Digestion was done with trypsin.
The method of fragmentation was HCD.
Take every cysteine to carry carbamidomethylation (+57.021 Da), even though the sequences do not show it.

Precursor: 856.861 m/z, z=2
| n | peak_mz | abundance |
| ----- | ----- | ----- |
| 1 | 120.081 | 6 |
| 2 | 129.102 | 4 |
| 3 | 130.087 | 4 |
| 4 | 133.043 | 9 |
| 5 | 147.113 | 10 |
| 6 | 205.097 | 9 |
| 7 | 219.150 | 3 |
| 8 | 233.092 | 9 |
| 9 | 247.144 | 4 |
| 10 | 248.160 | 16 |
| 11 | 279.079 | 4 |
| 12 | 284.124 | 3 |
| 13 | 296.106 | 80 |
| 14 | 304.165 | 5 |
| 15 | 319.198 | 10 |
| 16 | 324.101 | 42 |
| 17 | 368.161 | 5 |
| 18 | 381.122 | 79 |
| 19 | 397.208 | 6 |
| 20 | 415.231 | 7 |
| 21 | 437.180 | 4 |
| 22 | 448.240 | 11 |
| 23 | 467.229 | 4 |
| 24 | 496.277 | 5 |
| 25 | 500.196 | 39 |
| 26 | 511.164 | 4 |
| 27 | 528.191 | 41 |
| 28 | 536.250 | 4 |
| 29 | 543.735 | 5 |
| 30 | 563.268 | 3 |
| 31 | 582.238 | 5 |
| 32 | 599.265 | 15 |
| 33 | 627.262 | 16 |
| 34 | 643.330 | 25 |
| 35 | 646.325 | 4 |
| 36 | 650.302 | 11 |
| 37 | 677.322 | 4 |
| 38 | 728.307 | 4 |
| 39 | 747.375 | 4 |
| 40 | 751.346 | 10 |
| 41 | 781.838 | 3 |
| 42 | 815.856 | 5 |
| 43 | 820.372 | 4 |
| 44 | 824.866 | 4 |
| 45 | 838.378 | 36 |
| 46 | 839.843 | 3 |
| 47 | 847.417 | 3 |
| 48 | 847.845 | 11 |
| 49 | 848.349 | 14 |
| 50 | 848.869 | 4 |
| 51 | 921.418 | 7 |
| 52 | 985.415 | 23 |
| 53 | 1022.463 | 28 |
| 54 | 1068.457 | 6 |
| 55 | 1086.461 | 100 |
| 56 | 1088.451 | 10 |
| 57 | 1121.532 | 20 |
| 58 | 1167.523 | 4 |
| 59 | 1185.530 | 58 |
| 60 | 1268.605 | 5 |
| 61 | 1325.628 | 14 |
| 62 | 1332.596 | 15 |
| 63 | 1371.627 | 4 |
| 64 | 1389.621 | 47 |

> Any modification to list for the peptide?
Yes, the peptide is modified: oxidation on M7.

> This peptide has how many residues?
The peptide is 15 residues long.

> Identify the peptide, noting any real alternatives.
CYGFVTM(ox)STSDEATK
Confidence: confident
Competing matches: n/a

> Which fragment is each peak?
imm(F) at 120.081 | y1-H2O at 129.102 | y1-NH3 at 130.087 | a1 at 133.043 | y1 at 147.113 | internal-GF at 205.097 | internal-FV-CO at 219.150 | internal-FV at 247.144 | y2 at 248.160 | a2 at 296.106 | internal-GFV at 304.165 | y3 at 319.198 | b2 at 324.101 | internal-YGF at 368.161 | b3 at 381.122 | y4 at 448.240 | internal-YGFV at 467.229 | a4 at 500.196 | b4 at 528.191 | y10++ at 543.735 | y5 at 563.268 | a5 at 599.265 | b5 at 627.262 | y6 at 650.302 | b6 at 728.307 | y7 at 751.346 | y8-H2O at 820.372 | parent-CH4SO++ at 824.866 | y8 at 838.378 | parent-NH3++ at 848.349 | y9-CH4SO at 921.418 | y9 at 985.415 | y10-CH4SO at 1022.463 | y10-H2O at 1068.457 | y10 at 1086.461 | y11-CH4SO at 1121.532 | y11-H2O at 1167.523 | y11 at 1185.530 | y12-CH4SO at 1268.605 | y13-CH4SO at 1325.628 | y12 at 1332.596 | y13 at 1389.621

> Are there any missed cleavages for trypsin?
None.

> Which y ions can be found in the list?
y1, y2, y3, y4, y5, y6, y7, y8, y9, y10, y11, y12 and y13.

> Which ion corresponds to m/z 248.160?
The peak at m/z 248.160 comes from y2, that is, the last 2 residues (TK), charge 1+.

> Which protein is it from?
Scaffold attachment factor B2 (SAFB2, Q14151), residues 449 to 463.